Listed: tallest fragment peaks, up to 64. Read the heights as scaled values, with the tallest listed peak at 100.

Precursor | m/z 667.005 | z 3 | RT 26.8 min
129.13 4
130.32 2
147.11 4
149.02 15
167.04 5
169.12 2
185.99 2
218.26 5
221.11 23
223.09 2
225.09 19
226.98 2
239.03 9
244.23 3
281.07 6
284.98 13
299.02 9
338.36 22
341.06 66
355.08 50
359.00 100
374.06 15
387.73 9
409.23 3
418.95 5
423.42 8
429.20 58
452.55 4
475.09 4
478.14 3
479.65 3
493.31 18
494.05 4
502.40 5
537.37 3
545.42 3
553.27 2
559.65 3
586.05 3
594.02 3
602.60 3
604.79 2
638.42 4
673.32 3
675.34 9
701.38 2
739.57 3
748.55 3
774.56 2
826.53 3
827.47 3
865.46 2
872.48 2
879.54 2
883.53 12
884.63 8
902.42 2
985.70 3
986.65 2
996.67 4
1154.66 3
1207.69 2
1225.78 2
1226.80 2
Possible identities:
1. GQGHGTHVAGTIGSTTYGVAK - 0.99
Monoisotopic mass: 1997.9919 Da
From protein: Cuticle-degrading protease (FOXG_12263, A0A0J9VNU2)
Protein's organism: Fusarium oxysporum
Observed mass: 1997.993 Da
Specificity: one end was not made by the enzyme
Peak labels: 147.11 y1; 218.26 y2; 537.37 y5; 638.42 y6; 739.57 y7; 826.53 y8; 883.53 y9; 996.67 y10; 1154.66 y12; 1225.78 y13; 675.34 b7; 338.36 b7(2+); 387.73 b8(2+); 423.42 b9(2+); 902.42 b10; 502.40 b11(2+); 129.13 y1-H2O; 225.09 b3-H2O; 493.31 b11-H2O(2+); 409.23 a5; 884.63 y9 isotope

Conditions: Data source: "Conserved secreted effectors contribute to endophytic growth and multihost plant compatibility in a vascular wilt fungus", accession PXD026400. The specimen is from Fusarium oxysporum f. sp. lycopersici 4287. Experimental condition: strain: 4287; extract: secreted proteins, 3 kDa cutoff concentrate, in-gel trypsin digest. Proteins were subjected to digestion with trypsin. Instrument = LTQ Orbitrap Elite. Fragment masses are of low resolution, good to about 0.5 m/z.